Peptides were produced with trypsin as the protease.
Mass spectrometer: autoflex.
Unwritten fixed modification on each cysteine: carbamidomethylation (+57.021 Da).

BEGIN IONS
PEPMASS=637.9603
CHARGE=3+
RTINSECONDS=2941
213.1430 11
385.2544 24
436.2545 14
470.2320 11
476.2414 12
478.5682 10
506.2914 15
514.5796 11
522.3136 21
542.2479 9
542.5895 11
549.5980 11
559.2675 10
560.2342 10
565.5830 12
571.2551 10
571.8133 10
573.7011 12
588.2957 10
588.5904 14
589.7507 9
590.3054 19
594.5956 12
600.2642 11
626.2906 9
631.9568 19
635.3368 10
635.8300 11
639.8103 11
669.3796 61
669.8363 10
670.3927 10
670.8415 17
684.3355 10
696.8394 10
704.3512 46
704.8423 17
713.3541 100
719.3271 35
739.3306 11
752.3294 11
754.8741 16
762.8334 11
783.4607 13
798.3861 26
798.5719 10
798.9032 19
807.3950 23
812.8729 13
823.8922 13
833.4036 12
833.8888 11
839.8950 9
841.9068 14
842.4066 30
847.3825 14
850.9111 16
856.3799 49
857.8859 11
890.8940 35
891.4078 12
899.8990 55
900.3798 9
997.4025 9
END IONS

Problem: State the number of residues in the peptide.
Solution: Residue count: 16.

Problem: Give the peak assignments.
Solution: 385.2544 = y3 +IPR | 522.3136 = y4 +H | 669.3796 = y5 +F | 506.2914 = y8²⁺ +TQL | 635.3368 = y10²⁺ +EE | 812.8729 = y13²⁺ +TSS(ph) | 542.2479 = y13³⁺ | 856.3799 = y14²⁺ +S | 899.8990 = y15²⁺ +S | 476.2414 = b5 | 669.8363 = y11-H3PO4²⁺ | 713.3541 = y12-H3PO4²⁺ | 807.3950 = y14-H3PO4²⁺ | 847.3825 = y14-H2O²⁺ | 850.9111 = y15-H3PO4²⁺ | 890.8940 = y15-H2O²⁺ | 891.4078 = y15-NH3²⁺ | 631.9568 = parent-H2O³⁺

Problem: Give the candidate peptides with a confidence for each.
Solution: LSSTSS(ph)EETQLFHIPR
Confidence in the match: 0.85
Next best: LSSTS(ph)SEETQLFHIPR (prob. 0.10)